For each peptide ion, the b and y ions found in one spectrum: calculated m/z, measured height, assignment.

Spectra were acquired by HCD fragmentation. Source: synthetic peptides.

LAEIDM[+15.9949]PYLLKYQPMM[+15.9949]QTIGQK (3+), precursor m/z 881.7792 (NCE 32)
147.113	29	y1
185.128	100	b2
314.171	76	b3
332.193	40	y3
445.277	17	y4
525.260	33	y9++
542.282	14	b5
546.325	13	y5
674.383	13	y6
821.419	17	y7
978.010	36	y16++
1049.506	90	b17++
1049.512	90	y9
1340.634	14	y11
1468.729	16	y12

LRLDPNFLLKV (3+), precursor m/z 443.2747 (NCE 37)
118.086	3	y1
246.181	30	y2
249.655	4	b4++
270.192	14	b2
359.265	13	y3
383.277	5	b3
472.349	4	y4
498.303	100	b4
595.356	11	b5
619.418	2	y5
709.399	21	b6
856.468	3	b7

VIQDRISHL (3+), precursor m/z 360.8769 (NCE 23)
132.102	4	y1
213.160	5	b2
269.161	4	y2
313.193	2	y5++
341.218	1	b3
356.193	2	y3
370.706	4	y6++
434.735	100	y7++
469.277	1	y4
475.264	2	b8++
491.277	99	y8++
625.378	1	y5
740.405	4	y6
812.462	1	b7
868.464	3	y7

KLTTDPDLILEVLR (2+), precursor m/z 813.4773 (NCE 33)
175.119	8	y1
242.186	11	b2
288.203	2	y2
343.234	7	b3
387.271	5	y3
444.282	2	b4
516.314	4	y4
534.327	4	y9++
559.309	30	b5
591.840	1	y10++
629.398	8	y5
692.888	1	y12++
742.482	7	y6
749.430	1	y13++
771.388	2	b7
855.566	15	y7
884.472	1	b8
970.593	4	y8
997.556	2	b9
1067.646	100	y9
1110.641	1	b10
1182.673	16	y10
1239.683	2	b11
1283.721	18	y11
1338.751	1	b12
1384.768	34	y12
1497.852	11	y13

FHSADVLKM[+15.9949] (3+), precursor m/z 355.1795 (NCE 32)
166.053	61	y1
285.135	100	b2
294.148	48	y2
372.167	32	b3
407.232	43	y3
443.204	19	b4
558.231	30	b5

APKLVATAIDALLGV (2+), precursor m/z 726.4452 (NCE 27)
118.086	5	y1
169.097	2	b2
175.108	19	y2
288.192	50	y3
297.192	5	b3
341.218	1	b7++
376.737	3	b8++
401.276	7	y4
410.276	7	b4
433.279	5	b9++
472.313	3	y5
490.792	60	b10++
509.345	25	b5
526.311	100	b11++
580.382	16	b6
582.853	51	b12++
587.340	3	y6
639.395	13	b13++
667.906	7	b14++
681.429	17	b7
690.927	1	y14++
700.424	2	y7
752.466	11	b8
771.461	1	y8
865.551	14	b9
872.509	1	y9
943.546	1	y10
980.578	12	b10
1051.615	47	b11
1164.699	62	b12
1277.783	6	b13
1283.793	1	y13
1334.804	2	b14

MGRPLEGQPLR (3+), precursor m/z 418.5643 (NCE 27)
175.119	18	y1
189.069	1	b2
193.132	16	y3++
221.615	1	b4++
278.157	2	b5++
288.203	6	y2
342.679	8	b6++
345.170	5	b3
371.189	6	b7++
385.256	100	y3
435.219	4	b8++
442.223	1	b4
455.261	2	y8++
513.314	5	y4
533.312	4	y9++
555.307	17	b5
561.823	87	y10++
570.336	25	y5
684.350	20	b6
699.378	5	y6
741.371	19	b7
812.462	1	y7
869.430	6	b8
909.515	3	y8

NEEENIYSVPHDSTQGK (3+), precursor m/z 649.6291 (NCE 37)
147.113	5	y1
204.134	10	y2
244.093	42	b2
373.135	24	b3
386.683	18	y7++
433.241	5	y4
435.209	43	y8++
484.743	2	y9++
502.178	4	b4
520.273	15	y5
528.259	2	y10++
609.791	5	y11++
616.221	2	b5
635.299	27	y6
729.305	1	b6
772.358	19	y7
852.397	8	y15++
869.411	100	y8
968.480	6	y9
1055.512	13	y10
1218.575	12	y11
1331.659	1	y12

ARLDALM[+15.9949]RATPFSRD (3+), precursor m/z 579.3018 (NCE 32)
134.045	1	y1
228.146	1	b2
290.146	1	y2
311.153	1	y5++
341.230	1	b3
361.677	1	y6++
377.178	1	y3
394.210	1	b7++
456.257	4	b4
472.261	1	b8++
475.246	1	y8++
507.779	1	b9++
524.246	1	y4
527.294	1	b5
548.764	1	y9++
558.303	100	b10++
605.306	1	y10++
621.299	4	y5
640.378	1	b6
640.824	3	y11++
680.364	1	b12++
698.338	1	y12++
722.347	1	y6
723.880	1	b13++
754.880	2	y13++
787.413	1	b7
793.384	1	y7

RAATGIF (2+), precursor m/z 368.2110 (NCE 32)
166.086	78	y1
228.146	1	b2
279.170	1	y2
299.183	1	b3
400.230	5	b4
457.252	100	b5
570.336	19	b6

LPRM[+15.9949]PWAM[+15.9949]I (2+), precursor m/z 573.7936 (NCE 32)
132.102	19	y1
211.144	4	b2
279.137	86	y2
306.170	3	b5++
350.174	21	y3
367.245	13	b3
399.210	27	b6++
434.729	58	b7++
508.246	44	b8++
514.281	29	b4
517.252	33	y8++
536.254	3	y4
633.307	14	y5
797.413	43	b6
868.450	100	b7
936.443	11	y7
1015.485	19	b8
1033.496	17	y8

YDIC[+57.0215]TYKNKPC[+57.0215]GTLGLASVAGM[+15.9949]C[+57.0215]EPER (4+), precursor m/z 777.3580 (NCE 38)
175.119	42	y1
279.098	53	b2
304.162	4	y2
345.647	2	y5++
392.182	20	b3
401.214	100	y3
419.165	7	y6++
483.194	2	y8++
530.257	23	y4
552.212	5	b4
653.260	5	b5
690.288	60	y5
801.358	3	b13++
816.323	9	b6
837.323	8	y6
886.411	8	b15++
894.344	34	y7
942.953	4	b16++
943.445	7	y25+++
944.418	4	b7
965.382	27	y8
978.471	3	b17++
1021.987	2	b18++
1058.461	5	b8
1064.450	2	y9
1151.482	2	y10
1186.556	3	b9

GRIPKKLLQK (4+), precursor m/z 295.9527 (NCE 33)
147.113	15	y1
214.130	100	b2
275.171	7	y2
276.684	2	b5++
327.214	40	b3
340.732	11	b6++
375.261	2	y9+++
388.255	14	y3
397.274	14	b7++
424.267	2	b4
501.340	8	y4
552.362	30	b5
629.434	7	y5
680.457	6	b6
757.529	3	y6